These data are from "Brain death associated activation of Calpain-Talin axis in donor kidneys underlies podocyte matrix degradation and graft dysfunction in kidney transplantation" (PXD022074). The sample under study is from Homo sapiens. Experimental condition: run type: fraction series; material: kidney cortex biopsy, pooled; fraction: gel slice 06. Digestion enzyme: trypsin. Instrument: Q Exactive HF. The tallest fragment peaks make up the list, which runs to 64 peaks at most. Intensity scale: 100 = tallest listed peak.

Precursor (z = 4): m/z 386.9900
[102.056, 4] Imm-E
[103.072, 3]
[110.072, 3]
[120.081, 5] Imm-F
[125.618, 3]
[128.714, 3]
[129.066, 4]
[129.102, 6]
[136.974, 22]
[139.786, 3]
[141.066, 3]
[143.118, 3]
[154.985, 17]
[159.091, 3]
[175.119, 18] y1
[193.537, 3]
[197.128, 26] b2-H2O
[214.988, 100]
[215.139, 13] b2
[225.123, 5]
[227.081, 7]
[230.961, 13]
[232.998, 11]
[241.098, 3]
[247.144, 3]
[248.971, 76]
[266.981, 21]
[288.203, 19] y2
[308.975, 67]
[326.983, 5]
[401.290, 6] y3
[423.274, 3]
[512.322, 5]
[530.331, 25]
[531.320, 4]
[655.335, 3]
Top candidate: TIAFLLKELDILR
Posterior probability: 0.90
Modifications: none; Elemental formula: C73H125N17O19; Calculated mass: 1543.9338 Da; Bonds covered: 4 of 12; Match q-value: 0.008; Measured neutral mass: 1543.931 Da; Stretches of unproven order: T1-I2, A3-D10